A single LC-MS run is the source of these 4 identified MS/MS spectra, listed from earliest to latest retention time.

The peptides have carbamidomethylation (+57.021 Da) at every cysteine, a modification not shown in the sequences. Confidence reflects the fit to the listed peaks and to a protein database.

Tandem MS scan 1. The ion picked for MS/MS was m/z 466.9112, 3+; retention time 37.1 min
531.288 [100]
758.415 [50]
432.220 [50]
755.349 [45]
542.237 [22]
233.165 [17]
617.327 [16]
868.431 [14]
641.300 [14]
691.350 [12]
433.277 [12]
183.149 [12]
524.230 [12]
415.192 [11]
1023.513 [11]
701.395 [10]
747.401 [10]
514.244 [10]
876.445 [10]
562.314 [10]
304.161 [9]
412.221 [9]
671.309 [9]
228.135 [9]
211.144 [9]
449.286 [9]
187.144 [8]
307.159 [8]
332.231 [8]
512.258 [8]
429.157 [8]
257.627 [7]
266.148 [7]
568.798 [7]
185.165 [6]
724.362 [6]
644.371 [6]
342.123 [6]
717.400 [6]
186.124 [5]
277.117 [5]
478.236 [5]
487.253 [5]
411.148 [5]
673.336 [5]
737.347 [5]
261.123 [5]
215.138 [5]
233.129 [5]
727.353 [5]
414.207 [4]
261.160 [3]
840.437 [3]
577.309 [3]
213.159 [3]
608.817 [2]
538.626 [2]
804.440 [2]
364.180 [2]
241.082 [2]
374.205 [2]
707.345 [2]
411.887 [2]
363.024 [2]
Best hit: M[Oxidation]GHSLVGGIVQER, near certain, 99%
Peak assignments: 185.165: int. LV-CO | 213.159: int. LV | 228.135: int. VQ | 266.148: y4 2+ | 304.161: y2 | 342.123: b3 | 411.148: b4-H2O | 414.207: y3-H2O | 415.192: y3-NH3 | 429.157: b4 | 432.220: y3 | 514.244: a5 | 524.230: b5-H2O | 531.288: y4 | 542.237: b5 | 577.309: b6-CH4SO | 641.300: b6 | 644.371: y5 | 691.350: b8-CH4SO | 701.395: y6 | 727.353: a8 | 755.349: b8 | 758.415: y7 | 804.440: b9-CH4SO | 840.437: a9 | 868.431: b9

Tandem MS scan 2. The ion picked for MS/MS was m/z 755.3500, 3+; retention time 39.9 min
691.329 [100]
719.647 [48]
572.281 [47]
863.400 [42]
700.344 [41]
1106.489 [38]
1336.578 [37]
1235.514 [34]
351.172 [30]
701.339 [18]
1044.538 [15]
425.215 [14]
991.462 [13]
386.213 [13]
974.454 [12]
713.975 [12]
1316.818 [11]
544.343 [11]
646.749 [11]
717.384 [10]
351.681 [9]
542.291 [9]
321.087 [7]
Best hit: TQRPAM[Oxidation]VQTEDQYQFSYR, near certain, 99%
Peak assignments: 351.172: b6 2+ | 386.213: b3 | 425.215: y3 | 572.281: y4 | 700.344: y5 | 701.339: b6 | 863.400: y6 | 991.462: y7 | 1106.489: y8 | 1336.578: y10

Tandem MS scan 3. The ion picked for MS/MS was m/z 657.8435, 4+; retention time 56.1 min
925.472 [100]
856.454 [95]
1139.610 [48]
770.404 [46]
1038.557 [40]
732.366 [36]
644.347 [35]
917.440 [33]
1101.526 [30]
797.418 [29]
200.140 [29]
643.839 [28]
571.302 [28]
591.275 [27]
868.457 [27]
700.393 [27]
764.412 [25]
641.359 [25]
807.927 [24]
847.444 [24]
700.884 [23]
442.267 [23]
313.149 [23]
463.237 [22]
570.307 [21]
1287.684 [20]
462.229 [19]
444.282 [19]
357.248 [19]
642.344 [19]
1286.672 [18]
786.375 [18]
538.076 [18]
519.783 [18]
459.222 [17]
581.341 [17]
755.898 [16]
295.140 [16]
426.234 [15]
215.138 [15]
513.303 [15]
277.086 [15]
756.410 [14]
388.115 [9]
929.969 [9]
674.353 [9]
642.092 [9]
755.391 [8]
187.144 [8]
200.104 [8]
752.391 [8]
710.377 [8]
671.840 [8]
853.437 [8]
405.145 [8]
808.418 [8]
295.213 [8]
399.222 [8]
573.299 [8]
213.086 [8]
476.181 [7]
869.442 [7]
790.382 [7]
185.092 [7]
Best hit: AKLEAQEM[Oxidation]PSQLFTLGASEHSPLK, near certain, 99%
Peak assignments: 185.092: int. PS | 187.144: int. TL-CO | 200.104: int. AQ | 200.140: b2 | 215.138: int. TL | 277.086: int. EM[Oxidation] | 295.140: int. PSQ-H2O | 295.213: b3-H2O | 313.149: int. PSQ | 357.248: y3 | 405.145: int. QEM[Oxidation] | 426.234: int. PSQL | 442.267: b4 | 444.282: y4 | 459.222: b8 2+ | 463.237: y9 2+ | 476.181: int. AQEM[Oxidation] | 513.303: b5 | 519.783: y10 2+ | 570.307: y11 2+ | 571.302: y16 3+ | 573.299: int. PSQLF | 581.341: y5 | 641.359: b6 | 643.839: y12 2+ | 644.347: y12 2+ isotope | 671.840: b12 2+ | 674.353: int. PSQLFT | 710.377: y6 | 752.391: b7-H2O | 755.898: y14-NH3 2+ | 764.412: y14 2+ | 770.404: b7 | 790.382: b22 3+ | 797.418: y7 | 807.927: y15 2+ | 847.444: y16-H2O 2+ | 853.437: b8-CH4SO | 856.454: y16 2+ | 868.457: y8 | 917.440: b8 | 925.472: y9 | 929.969: y17 2+ | 1038.557: y10 | 1101.526: b10 | 1139.610: y11 | 1286.672: y12 | 1287.684: y12 isotope

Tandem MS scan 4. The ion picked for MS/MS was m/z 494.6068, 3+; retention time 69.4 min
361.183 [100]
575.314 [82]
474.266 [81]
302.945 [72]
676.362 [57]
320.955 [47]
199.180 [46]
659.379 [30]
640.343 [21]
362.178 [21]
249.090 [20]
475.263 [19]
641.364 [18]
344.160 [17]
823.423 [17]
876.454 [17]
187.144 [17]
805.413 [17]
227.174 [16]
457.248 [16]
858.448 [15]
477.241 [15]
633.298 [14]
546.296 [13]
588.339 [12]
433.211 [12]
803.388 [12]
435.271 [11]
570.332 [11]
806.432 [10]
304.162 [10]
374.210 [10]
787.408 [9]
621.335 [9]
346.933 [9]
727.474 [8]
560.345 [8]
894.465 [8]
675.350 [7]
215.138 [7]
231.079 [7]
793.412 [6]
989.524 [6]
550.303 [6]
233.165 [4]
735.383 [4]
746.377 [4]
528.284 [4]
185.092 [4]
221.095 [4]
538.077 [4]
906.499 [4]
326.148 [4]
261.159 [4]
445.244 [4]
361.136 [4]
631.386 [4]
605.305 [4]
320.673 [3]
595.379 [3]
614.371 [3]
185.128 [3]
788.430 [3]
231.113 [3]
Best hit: LIM[Oxidation]TLAFTTLGER, near certain, 99%
Peak assignments: 185.128: int. LA | 187.144: int. TL-CO | 199.180: a2 | 215.138: int. TL | 221.095: int. M[Oxidation]T-CO | 227.174: b2 | 231.079: int. M[Oxidation]T-H2O | 249.090: int. M[Oxidation]T | 304.162: y2 | 344.160: y3-NH3 | 361.183: y3 | 374.210: b3 | 433.211: int. M[Oxidation]TLA | 457.248: b4-H2O | 474.266: y4 | 475.263: b4 | 560.345: a5 | 570.332: b5-H2O | 575.314: y5 | 588.339: b5 | 595.379: b6-CH4SO | 631.386: a6 | 641.364: b6-H2O | 659.379: b6 | 676.362: y6 | 788.430: b7-H2O | 805.413: y7-H2O | 823.423: y7 | 876.454: y8-H2O | 894.465: y8

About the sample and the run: This one is from Homo sapiens. Sample details: material: exosomes (extracellular vesicles) from AML blasts; clinical group: acute myeloid leukemia; method: LC-MS/MS, Q Exactive. The sample was digested using trypsin. For these spectra the fragmentation method was HCD.